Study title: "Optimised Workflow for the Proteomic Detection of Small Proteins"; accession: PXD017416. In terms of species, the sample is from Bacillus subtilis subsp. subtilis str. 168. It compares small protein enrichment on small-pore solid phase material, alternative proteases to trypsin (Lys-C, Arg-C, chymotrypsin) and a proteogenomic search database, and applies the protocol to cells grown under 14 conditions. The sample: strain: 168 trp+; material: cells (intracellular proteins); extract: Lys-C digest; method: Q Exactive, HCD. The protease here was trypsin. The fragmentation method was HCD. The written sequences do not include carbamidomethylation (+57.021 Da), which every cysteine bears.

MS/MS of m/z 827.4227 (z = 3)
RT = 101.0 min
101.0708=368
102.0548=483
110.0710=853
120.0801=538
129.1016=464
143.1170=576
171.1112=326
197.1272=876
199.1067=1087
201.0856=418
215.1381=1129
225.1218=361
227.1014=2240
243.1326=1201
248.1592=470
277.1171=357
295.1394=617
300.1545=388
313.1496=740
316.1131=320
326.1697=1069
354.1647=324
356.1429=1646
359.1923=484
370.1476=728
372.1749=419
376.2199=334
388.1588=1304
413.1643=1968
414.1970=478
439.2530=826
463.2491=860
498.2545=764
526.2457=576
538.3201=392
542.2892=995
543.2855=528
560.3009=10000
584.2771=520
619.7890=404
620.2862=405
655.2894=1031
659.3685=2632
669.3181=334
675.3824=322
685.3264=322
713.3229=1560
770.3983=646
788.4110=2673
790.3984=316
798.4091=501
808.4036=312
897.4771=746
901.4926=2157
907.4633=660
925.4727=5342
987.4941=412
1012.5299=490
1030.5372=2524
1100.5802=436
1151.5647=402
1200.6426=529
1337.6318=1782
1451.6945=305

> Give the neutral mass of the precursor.
It comes to 2479.246 Da, via (m/z − 1.00728) × 3.

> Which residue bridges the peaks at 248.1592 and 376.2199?
With a residue mass of 128.0586, glutamine (Q) matches the gap of 128.0607.

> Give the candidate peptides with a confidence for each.
YSHPVEIVPEEGIEIEVPSQTK
Certainty: confident, 99%
Lower-ranked matches: none

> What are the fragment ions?
* 101.0708 = immonium Q
* 102.0548 = immonium E
* 110.0710 = immonium H
* 129.1016 = y1-H2O
* 143.1170 = int GI-CO
* 171.1112 = int GI
* 197.1272 = int PV
* 199.1067 = int PE-CO
* 215.1381 = int EI-CO
* 225.1218 = int EI-H2O
* 227.1014 = int PE
* 243.1326 = int EI
* 248.1592 = y2
* 295.1394 = int PSQ-H2O
* 300.1545 = int EGI
* 313.1496 = int PSQ
* 316.1131 = int EEG
* 326.1697 = int PVE
* 354.1647 = int EIE-H2O
* 356.1429 = int PEE
* 359.1923 = y3-NH3
* 370.1476 = b3-H2O
* 372.1749 = int EIE
* 376.2199 = y3
* 388.1588 = b3
* 413.1643 = int PEEG
* 414.1970 = int PSQT
* 439.2530 = int PVEI
* 463.2491 = y4
* 526.2457 = int PEEGI
* 538.3201 = int PVEIV
* 542.2892 = y5-H2O
* 560.3009 = y5
* 584.2771 = b5
* 655.2894 = int PEEGIE
* 659.3685 = y6
* 669.3181 = b12++
* 685.3264 = a6
* 713.3229 = b6
* 770.3983 = y7-H2O
* 788.4110 = y7
* 897.4771 = a8
* 901.4926 = y8
* 907.4633 = b8-H2O
* 925.4727 = b8
* 1012.5299 = y9-H2O
* 1030.5372 = y9
* 1151.5647 = b10
* 1200.6426 = y11
* 1337.6318 = b12

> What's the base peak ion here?
The peak at m/z 560.3009 comes from y5, that is, the last 5 residues (PSQTK), charge 1+.

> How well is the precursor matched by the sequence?
A theoretical m/z of 827.4234 puts the error at -0.8 ppm.